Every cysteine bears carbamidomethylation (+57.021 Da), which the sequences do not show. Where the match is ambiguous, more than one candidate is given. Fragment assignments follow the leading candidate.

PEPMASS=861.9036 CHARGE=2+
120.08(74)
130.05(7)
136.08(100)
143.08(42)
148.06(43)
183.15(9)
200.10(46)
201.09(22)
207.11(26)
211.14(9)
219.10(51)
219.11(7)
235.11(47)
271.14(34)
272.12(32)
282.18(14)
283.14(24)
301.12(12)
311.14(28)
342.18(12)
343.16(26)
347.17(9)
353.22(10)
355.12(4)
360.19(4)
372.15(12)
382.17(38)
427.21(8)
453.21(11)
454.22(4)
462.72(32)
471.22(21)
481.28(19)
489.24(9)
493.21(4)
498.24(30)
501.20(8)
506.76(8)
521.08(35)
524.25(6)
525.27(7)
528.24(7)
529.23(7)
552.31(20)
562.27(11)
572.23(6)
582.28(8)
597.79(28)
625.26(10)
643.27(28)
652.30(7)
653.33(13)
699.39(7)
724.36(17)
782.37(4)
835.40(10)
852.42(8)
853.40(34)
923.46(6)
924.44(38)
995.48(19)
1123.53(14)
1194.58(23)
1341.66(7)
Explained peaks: 148.06 = y1 +E, 219.10 = y2 +A, 529.23 = y4 +FY, 143.08 = b2 +AA, 272.12 = b3 +E, 343.16 = b4 +A, 471.22 = b5 +Q, 528.24 = b6 +G, 643.27 = b7 +D, 853.40 = b9 +PI, 924.44 = b10 +A, 995.48 = b11 +A, 1123.53 = b12 +Q, 1194.58 = b13 +A, 130.05 = y1-H2O, 201.09 = y2-H2O, 453.21 = b5-H2O, 625.26 = b7-H2O, 835.40 = b9-H2O, 183.15 = internal PI-CO, 200.10 = internal AQ, 207.11 = internal YA-CO, 211.14 = internal PI, 219.11 = internal AF, 235.11 = internal YA, 271.14 = internal AAQ, 282.18 = internal PIA, 283.14 = internal FY-CO, 301.12 = internal QGD, 311.14 = internal FY, 342.18 = internal AAQA, 347.17 = internal QAF, 353.22 = internal PIAA, 372.15 = internal AQGD, 481.28 = internal PIAAQ, 552.31 = internal PIAAQA, 120.08 = F immonium, 136.08 = Y immonium
First choice: AAEAQGDPIAAQAFYAE
Estimated probability: 99%
Next best: none
Formula: C76H111N19O27
Theoretical neutral mass: 1721.7897 Da
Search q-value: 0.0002
Source protein: Soluble lytic murein transglycosylase SdpA (sdpA, A0A0H3C7P1)
Protein positions: 386-402
Precursor neutral mass: 1721.793 Da
Order not shown by the fragments: P8-I9, F14-Y15

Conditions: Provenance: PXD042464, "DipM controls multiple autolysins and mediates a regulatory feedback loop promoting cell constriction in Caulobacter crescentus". Sample from Caulobacter vibrioides. Recorded for this sample: strain: NA1000 derivative; material: cells; extract: anti-FLAG co-immunoprecipitation after formaldehyde crosslinking. Digest: trypsin. Fragmentation was carried out by HCD, with Q Exactive Plus as the instrument.